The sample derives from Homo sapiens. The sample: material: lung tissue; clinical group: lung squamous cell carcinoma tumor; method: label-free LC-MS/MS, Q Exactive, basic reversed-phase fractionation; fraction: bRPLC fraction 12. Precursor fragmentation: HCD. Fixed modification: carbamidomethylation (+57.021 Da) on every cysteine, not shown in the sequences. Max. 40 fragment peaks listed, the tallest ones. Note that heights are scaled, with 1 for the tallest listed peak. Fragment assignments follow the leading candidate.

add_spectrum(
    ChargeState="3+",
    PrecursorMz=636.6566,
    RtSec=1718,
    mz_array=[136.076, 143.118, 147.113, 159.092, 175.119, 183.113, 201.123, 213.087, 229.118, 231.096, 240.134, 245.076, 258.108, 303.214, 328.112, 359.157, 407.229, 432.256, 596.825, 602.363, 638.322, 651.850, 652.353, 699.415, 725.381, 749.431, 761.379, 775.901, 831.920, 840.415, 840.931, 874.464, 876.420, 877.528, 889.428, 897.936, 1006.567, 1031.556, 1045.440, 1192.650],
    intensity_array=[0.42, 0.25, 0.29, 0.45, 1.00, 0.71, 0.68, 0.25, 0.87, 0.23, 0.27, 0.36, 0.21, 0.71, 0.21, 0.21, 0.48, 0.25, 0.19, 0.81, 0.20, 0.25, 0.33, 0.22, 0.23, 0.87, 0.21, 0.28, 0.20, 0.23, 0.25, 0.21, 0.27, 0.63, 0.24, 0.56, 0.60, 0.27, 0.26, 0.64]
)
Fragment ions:
ion	m/z
y1	175.12
y6	749.43
b2	229.12
y5	602.36
y2	303.21
a2	201.12
y9	1192.65
y7	877.53
y8	1006.57
y14²⁺	897.94
W immonium	159.09
int. DE	245.08
y10-H2O²⁺ iso1	652.35
y12²⁺	775.90
y3	432.26
y10-H2O²⁺	651.85
int. ET-H2O	213.09
y14-NH3²⁺	889.43
int. ET	231.10
y13²⁺	840.42
y11²⁺	725.38
int. TEQ	359.16
int. EQ	258.11
y9²⁺	596.83
Best candidate: LDETEQWEKFGLEKR (confident)
Modified residues: none | Precursor error: +2.9 ppm | Backbone bonds with an ion: 12 of 14 | From protein: Complement C3 (C3, P01024) | Protein positions: 1028-1042 | Taxon: Homo sapiens | Observed mass: 1906.948 Da | Stretches of unproven order: E5-Q6, G11-L12